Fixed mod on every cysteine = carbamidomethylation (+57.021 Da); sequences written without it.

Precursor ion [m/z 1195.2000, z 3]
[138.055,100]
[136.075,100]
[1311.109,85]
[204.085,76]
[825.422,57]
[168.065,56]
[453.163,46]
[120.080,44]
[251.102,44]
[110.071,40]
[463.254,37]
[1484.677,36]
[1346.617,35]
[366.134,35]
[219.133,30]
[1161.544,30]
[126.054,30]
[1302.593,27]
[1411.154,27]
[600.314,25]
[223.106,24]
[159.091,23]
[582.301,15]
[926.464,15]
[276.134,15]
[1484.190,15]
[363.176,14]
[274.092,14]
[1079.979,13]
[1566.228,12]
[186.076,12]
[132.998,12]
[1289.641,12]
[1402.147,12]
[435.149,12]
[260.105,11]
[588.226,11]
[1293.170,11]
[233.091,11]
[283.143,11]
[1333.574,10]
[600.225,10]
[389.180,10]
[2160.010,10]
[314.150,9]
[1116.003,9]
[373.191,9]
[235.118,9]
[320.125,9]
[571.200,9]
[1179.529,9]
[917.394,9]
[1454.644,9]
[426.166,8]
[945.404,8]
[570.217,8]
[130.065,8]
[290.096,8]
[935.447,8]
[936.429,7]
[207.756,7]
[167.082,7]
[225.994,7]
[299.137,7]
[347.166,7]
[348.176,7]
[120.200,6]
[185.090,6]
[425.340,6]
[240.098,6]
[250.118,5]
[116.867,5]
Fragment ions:
463.254: y(4)
600.314: y(5) +H
825.422: y(7) +PQ
926.464: y(8) +T
1161.544: y(18)++
1311.109: y(21)++ +PSD
1346.617: y(22)++ +A
1411.154: y(23)++ +Q(+0.98)
1484.677: y(24)++ +F
1566.228: y(25)++ +Y
251.102: b(2) +YS
453.163: b(4) +SD
582.301: y(5)-H2O
1302.593: y(21)-NH3++
1402.147: y(23)-H2O++
233.091: b(2)-H2O
320.125: b(3)-H2O
435.149: b(4)-H2O
945.404: b(15)-H2O++
223.106: a(2)
167.082: int PS-H2O
185.090: int PS
235.118: int HP
276.134: int FQ
290.096: int SSD
363.176: int PQH
389.180: int PYQ
426.166: int DYF
110.071: imm H
120.080: imm F
136.075: imm Y
Leading candidate: YSSDYFQ(+0.98)APSDYRYYPYQSFQTPQHPSFL, probability 0.75 / YSSDYFQAPSDYRYYPYQSFQTPQHPSFL via the M+1 peak, probability 0.10
Precursor neutral mass: 3582.578 Da

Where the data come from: Organism: Homo sapiens. Sample details: material: urine; clinical group: healthy; extract: protein fraction (ultrafiltration retentate, digested); fraction: fraction 6; method: LC-MS/MS, Q Exactive. MS2 fragmentation method: HCD.